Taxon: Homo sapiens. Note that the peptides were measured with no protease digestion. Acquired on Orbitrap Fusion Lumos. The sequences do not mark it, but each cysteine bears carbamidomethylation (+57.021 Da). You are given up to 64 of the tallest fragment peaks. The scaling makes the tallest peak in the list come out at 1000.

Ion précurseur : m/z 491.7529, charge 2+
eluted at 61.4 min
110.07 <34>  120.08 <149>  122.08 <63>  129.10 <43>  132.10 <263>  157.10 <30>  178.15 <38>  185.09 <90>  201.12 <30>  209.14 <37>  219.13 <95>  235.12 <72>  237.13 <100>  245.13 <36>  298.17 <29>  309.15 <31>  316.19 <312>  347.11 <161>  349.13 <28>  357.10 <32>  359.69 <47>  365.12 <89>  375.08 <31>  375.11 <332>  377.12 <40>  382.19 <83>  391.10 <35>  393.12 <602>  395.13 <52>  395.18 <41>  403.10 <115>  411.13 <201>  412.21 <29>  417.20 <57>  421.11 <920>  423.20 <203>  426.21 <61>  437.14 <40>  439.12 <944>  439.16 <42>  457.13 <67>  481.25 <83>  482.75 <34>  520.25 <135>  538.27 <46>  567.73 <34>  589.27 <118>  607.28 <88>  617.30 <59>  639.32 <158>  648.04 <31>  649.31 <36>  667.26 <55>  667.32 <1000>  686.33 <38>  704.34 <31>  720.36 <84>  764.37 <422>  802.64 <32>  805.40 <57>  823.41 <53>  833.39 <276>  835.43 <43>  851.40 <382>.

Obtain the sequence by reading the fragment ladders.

From precursor m/z 491.7529 and charge 2+, the neutral mass comes to 981.491 Da.

Beginning at water plus a proton (19.018), read the y ions from the C-terminus:
y1 132.10: +113.08 = L/I
y2 219.13: +87.03 = S
y3 316.19: +97.06 = P
y(n) 835.43: +519.24 = an unresolved gap
Remaining mass between the last y ion and MH+: 147.07 = F

b series (read from the N-terminus; start 1.007, a proton):
b2 245.13: +244.12 = tentatively F + P, or L/I + M, order unknown
b3 382.19: +137.06 = H
b4 481.25: +99.06 = V
b5 538.27: +57.02 = G
b6 667.32: +129.05 = E
b7 764.37: +97.05 = P
b8 851.40: +87.03 = S
The whole peptide (MH+ - H2O) lies 113.09 above the last b ion, matching L/I

From b 245.13, y 835.43 and the neutral mass: 97.05 = P

Peptide match FPHVGEPSL; calc. mass 981.492 Da. The mass differences alone cannot distinguish L from I.

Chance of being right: 99%
Peak labels:
ion	m/z
immonium H	110.07
immonium F	120.08
y1	132.10
y2-H2O	201.12
y2	219.13
b2	245.13
y3-H2O	298.17
y3	316.19
b3	382.19
b8-H2O²⁺	417.20
int(HVGE)	423.20
b8²⁺	426.21
b4	481.25
prec-H2O²⁺	482.75
int(PHVGE)	520.25
b5	538.27
int(PHVGEP)	617.30
a6	639.32
b6-H2O	649.31
b6	667.32
y7-H2O	720.36
b7	764.37
a8	823.41
b8-H2O	833.39
y8	835.43
b8	851.40